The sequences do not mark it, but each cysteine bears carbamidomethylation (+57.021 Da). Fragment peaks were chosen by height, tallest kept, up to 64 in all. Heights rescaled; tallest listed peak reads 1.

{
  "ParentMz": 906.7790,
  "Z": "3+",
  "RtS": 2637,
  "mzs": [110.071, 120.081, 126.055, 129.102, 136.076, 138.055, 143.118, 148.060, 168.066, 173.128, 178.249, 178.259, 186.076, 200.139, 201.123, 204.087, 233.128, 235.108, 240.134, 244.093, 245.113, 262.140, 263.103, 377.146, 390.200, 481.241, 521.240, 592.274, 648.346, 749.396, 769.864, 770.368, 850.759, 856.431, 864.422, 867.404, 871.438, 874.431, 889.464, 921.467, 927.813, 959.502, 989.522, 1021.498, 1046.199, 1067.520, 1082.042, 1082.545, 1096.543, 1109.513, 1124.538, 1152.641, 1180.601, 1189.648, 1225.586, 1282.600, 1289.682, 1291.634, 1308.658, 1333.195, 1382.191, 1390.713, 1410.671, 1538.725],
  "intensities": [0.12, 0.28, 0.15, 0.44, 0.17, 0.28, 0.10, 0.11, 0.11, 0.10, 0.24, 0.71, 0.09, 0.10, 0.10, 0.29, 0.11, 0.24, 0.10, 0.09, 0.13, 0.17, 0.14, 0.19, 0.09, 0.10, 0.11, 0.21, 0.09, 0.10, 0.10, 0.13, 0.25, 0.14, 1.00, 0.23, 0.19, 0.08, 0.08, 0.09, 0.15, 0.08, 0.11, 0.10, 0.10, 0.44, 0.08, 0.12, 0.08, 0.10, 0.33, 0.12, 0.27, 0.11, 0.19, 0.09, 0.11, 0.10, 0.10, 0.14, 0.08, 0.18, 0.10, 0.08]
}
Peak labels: 262.140 = y2, 390.200 = y3, 521.240 = y4, 592.274 = y5, 867.404 = y7, 1067.520 = y9, 1180.601 = y10, 1308.658 = y11, 648.346 = b6, 749.396 = b7, 864.422 = b8, 481.241 = b9++, 1124.538 = b10, 1225.586 = b11, 1282.600 = b12, 1410.671 = b13, 1538.725 = b14, 769.864 = b14++, 245.113 = y2-NH3, 1291.634 = y11-NH3, 1096.543 = a10, 173.128 = int(VT-CO), 201.123 = int(VT), 120.081 = imm F, 136.076 = imm Y, 770.368 = b14++ isotope
Leading candidate: RAVTGYTDPYTGQQISLFQAMQKD, 99%
Modified residues: none
Formula: C119H184N32O39S
Precursor error: +1.2 ppm
Intensity explained: 45%
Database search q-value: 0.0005
Organism: Homo sapiens
Neutral mass: 2717.315 Da

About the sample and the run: The sample comes from Homo sapiens. The study examines how ACAD10 and ACAD11 metabolize 4-hydroxy fatty acids and how ACAD10 is internally cleaved during maturation. This dataset contains proteomic analysis of HA-tagged ACAD10 pulled down from HepG2 cells, used to map the internal cleavage site of ACAD10 by searching with trypsin or GluC (semi-specific) digestion settings. Experimental condition: material: cell lysate affinity pull-down; extract: anti-HA pull-down. Peptides were generated by digestion with Glu-C. Data were collected with HCD fragmentation on Orbitrap Fusion Lumos.